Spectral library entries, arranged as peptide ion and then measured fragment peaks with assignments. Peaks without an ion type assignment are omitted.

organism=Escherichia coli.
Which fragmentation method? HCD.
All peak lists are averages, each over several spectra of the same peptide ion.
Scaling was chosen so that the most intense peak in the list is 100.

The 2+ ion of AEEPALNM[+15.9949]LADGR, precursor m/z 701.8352
201.087 [100] b2
173.092 [98] a2
232.141 [89] y2
175.119 [85] y1
1009.544 [80] y10-CH4SO
728.369 [57] y7-CH4SO
841.454 [39] y8-CH4SO
102.055 [39] Imm-E
912.492 [35] y9-CH4SO
792.367 [29] y7
531.290 [28] y5
418.205 [25] y4
614.329 [20] y6-CH4SO
158.092 [18] y1-NH3
905.454 [18] y8
1073.549 [17] y10
347.168 [16] y3
976.493 [16] y9
678.325 [15] y6
537.276 [15] y10^2+
282.182 [14] int. PAL
112.087 [12] Imm-R-NH3
1138.592 [11] y11-CH4SO
330.133 [10] b3
P(correct): 99%

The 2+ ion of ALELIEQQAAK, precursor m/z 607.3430
86.097 [100] Imm-L/I
157.133 [93] a2
185.128 [57] b2
129.102 [29] y1-H2O
147.113 [28] y1
314.171 [22] b3
84.045 [21] Imm-E-H2O
84.081 [20] Imm-K-NH3
102.055 [19] Imm-E
674.347 [19] y6
101.071 [18] Imm-Q
130.086 [16] y1-NH3
787.431 [14] y7
289.186 [9] y3
900.513 [8] y8
218.150 [8] y2
417.248 [8] y4
545.306 [7] y5
201.123 [6] y2-NH3
400.219 [6] y4-NH3
427.255 [6] b4
P(correct): 99%